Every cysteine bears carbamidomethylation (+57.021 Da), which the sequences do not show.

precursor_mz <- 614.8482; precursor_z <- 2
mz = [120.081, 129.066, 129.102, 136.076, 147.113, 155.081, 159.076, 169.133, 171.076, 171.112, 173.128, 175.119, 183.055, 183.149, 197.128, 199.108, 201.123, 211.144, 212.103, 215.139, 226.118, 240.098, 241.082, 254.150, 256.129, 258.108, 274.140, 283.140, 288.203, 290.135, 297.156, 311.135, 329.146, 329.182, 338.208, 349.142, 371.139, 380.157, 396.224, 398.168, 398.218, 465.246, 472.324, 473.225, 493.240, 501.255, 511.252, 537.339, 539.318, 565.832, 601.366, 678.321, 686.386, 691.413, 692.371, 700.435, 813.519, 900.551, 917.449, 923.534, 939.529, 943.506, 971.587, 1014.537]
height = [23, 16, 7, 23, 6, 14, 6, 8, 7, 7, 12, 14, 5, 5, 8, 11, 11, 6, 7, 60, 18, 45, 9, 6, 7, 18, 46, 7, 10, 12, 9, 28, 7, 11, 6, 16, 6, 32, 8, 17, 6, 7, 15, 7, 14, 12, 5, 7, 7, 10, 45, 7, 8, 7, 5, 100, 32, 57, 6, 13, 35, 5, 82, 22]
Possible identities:
1) EQASIVEALLR | 99%
Modified residues: none | Elemental formula: C53H93N15O18 | Calculated mass: 1227.6823 Da | Mass error: -0.4 ppm | Explained intensity: 47% | Bonds covered: 8 of 10 | Order not fixed by the main ion series: E1-Q2, A8-L9
Fragment matches: y6 (700.435), y9 (971.587), y8 (900.551), y5 (601.366), b2-H2O (240.098), y7 (813.519), b3-H2O (311.135), b2 (258.108), b4-H2O (398.168), y4 (472.324), y1 (175.119), int. SI-CO (173.128), int. SI (201.123), y2 (288.203), b2-NH3 (241.082), b3 (329.146), int. AS (159.076), b5-H2O (511.252)

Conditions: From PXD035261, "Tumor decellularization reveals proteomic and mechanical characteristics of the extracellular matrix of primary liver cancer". The analysed material came from Homo sapiens. enzyme=trypsin. Peptides were fragmented with HCD and the spectra were recorded on Orbitrap Fusion Lumos.